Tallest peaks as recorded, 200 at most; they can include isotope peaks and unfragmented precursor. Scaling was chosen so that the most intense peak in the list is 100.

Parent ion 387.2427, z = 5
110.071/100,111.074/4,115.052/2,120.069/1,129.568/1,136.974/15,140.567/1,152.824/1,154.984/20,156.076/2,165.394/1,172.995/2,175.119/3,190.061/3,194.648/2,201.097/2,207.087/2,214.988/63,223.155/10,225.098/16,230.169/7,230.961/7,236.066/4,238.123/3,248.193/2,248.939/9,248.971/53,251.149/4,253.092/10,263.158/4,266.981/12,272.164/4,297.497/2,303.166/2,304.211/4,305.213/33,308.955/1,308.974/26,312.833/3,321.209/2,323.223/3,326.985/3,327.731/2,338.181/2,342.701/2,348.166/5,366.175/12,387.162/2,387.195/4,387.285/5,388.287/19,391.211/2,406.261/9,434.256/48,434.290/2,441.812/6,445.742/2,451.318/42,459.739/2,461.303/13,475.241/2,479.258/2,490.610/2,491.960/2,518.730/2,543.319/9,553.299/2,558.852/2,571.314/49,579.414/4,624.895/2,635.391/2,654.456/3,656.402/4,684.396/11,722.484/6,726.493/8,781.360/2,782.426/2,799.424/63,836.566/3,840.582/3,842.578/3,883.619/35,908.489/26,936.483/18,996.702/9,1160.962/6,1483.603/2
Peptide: (+304.21)-EHIDHIK(+304.21)K(+304.21)
Conf.: confident, 99%
Mods: a TMTpro tag on the N-terminus, a TMTpro tag on K7 and a TMTpro tag on K8
Molecular formula: C69[13C]21H149N17[15N]6O22
Theoretical neutral mass: 1931.1774 Da
Explained intensity: 58%
Backbone bonds with an ion: 7 of 7
Protein: Caveolae-associated protein 4 (Cavin4, A2AMM0)
Protein positions: 192-199
Measured neutral mass: 1931.177 Da
Ion assignments: 110.071 = Imm-H, 111.074 = Imm-H 13C, 223.155 = HI-CO internal, 225.098 = DH-CO internal, 251.149 = HI internal, 253.092 = DH internal, 305.213 = tag ion, 312.833 = b5(3+), 342.701 = b3(2+), 366.175 = HID internal, 391.211 = b4-H2O(2+), 406.261 = a1, 434.256 = b1, 434.290 = y1-NH3, 451.318 = y1, 459.739 = b5-H2O(2+), 479.258 = IDHI internal, 543.319 = a2, 553.299 = b2-H2O, 571.314 = b2, 624.895 = y5(2+), 656.402 = a3, 684.396 = b3, 799.424 = b4, 883.619 = y2, 908.489 = a5, 936.483 = b5, 996.702 = y3

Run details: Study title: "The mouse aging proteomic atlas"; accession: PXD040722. The sample was taken from Mus musculus. Sample conditions: strain: C57BL/6J; genotype: wild type; mixed in run: ages 6, 15, 24 and 30 months. Digestion protease: trypsin. The instrument was Orbitrap Fusion Lumos.